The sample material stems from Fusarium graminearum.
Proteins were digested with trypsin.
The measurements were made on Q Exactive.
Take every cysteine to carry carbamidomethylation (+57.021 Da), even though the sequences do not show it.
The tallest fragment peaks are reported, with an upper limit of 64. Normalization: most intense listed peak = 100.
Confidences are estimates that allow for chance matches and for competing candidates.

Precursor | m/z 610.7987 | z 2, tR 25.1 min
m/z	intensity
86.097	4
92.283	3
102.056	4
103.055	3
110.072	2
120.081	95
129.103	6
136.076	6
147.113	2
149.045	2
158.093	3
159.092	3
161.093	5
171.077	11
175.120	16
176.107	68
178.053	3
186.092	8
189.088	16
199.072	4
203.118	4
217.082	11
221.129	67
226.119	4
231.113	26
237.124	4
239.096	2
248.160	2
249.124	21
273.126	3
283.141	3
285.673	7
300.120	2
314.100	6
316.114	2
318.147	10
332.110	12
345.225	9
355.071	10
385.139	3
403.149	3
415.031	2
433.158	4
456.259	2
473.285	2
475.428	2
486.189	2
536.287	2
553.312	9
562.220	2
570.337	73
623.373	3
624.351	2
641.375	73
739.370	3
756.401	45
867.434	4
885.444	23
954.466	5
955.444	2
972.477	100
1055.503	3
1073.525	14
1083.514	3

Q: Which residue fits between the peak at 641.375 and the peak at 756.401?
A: The spacing of 115.026 matches aspartate (D), whose residue mass is 115.027.

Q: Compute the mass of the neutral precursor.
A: A neutral mass of 1219.583 Da follows from (m/z − 1.00728) × 2.

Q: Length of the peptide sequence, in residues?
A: 11 residues long.

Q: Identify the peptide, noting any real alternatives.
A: FTSEDAPQGIR
Certainty: confident, 99%

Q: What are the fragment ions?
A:
mz,ion
972.48,y9
120.08,Imm-F
570.34,y5
641.38,y6
221.13,a2
756.40,y7
231.11,b2-H2O
885.44,y8
249.12,b2
175.12,y1
189.09,int. TS
1073.53,y10
332.11,int. SED
171.08,int. TS-H2O
217.08,int. SE
318.15,b3-H2O
345.23,y3
553.31,y5-NH3
285.67,y5++
314.10,int. SED-H2O
161.09,int. TS-CO
954.47,y9-H2O
867.43,y8-H2O
86.10,Imm-L/I
226.12,int. PQ
433.16,int. TSED
199.07,int. SE-H2O
102.06,Imm-E
739.37,y7-NH3
158.09,y1-NH3
403.15,int. SEDA
283.14,int. PQG
624.35,y6-NH3
562.22,b5-H2O
316.11,int. EDA
473.29,y4
456.26,y4-NH3
955.44,y9-NH3

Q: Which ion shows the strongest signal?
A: m/z 972.477 is y9: the last 9 residues (SEDAPQGIR), charge 1+.